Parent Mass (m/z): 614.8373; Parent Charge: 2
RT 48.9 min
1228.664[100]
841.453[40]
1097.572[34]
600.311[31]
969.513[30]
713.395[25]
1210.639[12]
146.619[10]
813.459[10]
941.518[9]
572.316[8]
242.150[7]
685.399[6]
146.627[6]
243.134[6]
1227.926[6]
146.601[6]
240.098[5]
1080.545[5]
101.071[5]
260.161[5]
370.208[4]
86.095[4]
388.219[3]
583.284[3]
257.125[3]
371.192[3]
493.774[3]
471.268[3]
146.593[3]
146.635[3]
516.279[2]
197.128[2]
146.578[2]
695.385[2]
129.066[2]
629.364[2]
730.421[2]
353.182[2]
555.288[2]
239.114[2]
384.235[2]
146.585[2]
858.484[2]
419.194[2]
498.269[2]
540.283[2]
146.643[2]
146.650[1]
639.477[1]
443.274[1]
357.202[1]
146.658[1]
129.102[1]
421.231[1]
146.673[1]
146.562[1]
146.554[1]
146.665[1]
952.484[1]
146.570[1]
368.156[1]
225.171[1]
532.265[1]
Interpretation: RLNSELQQQL
How sure: high, 99%
Modified residues: none
Chemical formula: C51H89N17O18
Calculated mass: 1227.6571 Da
Precursor error: +2.4 ppm
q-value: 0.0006
Precursor neutral mass: 1227.660 Da
Labelled peaks:
y2	260.161
y3	388.219
y4	516.279
y5	629.364
b3	384.235
b4	471.268
b5	600.311
b6	713.395
b6++	357.202
b7	841.453
b7++	421.231
b8	969.513
b9	1097.572
y2-H2O	242.150
y2-NH3	243.134
y3-H2O	370.208
y3-NH3	371.192
y4-H2O	498.269
b5-NH3	583.284
b6-H2O	695.385
b8-NH3	952.484
b9-NH3	1080.545
b9-H2O++	540.283
a4	443.274
a5	572.316
a6	685.399
a7	813.459
a8	941.518
precursor	1228.664
internal-QQ	257.125
imm. L/I	86.095
imm. Q	101.071

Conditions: Sample from Homo sapiens. Recorded for this sample: run type: fraction series; strain: SK-N-MC expressing HLA-A*02:01; material: cells; health: Ewing sarcoma; treatment: untreated; extract: HLA class I peptides (bb7.2 immunoprecipitation); fraction: 7. Prep note: protease digestion skipped. Which instrument? Orbitrap Fusion.